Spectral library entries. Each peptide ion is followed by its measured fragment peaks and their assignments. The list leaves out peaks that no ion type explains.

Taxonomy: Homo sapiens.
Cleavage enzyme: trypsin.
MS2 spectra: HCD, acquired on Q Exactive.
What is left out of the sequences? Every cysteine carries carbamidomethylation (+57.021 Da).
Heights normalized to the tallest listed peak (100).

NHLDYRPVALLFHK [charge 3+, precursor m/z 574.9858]
```text
1. 110.07 Th / 100 = immonium H
2. 235.08 Th / 37 = b2-NH3
3. 252.11 Th / 36 = b2
4. 120.08 Th / 25 = immonium F
5. 284.17 Th / 17 = y2
6. 622.37 Th / 14 = y10²⁺
7. 129.10 Th / 13 = y1-H2O
8. 147.11 Th / 13 = y1
9. 266.16 Th / 12 = y2-H2O
10. 130.09 Th / 11 = y1-NH3
11. 590.32 Th / 11 = b10²⁺
12. 533.78 Th / 10 = b9²⁺
13. 285.13 Th / 8 = int. FH
14. 224.11 Th / 8 = a2
15. 736.43 Th / 6 = y12²⁺
16. 480.22 Th / 6 = b4
17. 581.81 Th / 6 = b10-NH3²⁺
18. 1179.63 Th / 6 = b10
19. 525.26 Th / 5 = b9-NH3²⁺
20. 365.19 Th / 5 = b3
21. 348.17 Th / 5 = b3-NH3
22. 431.24 Th / 5 = y3
23. 1066.55 Th / 4 = b9
```
Chance of being right: 0.99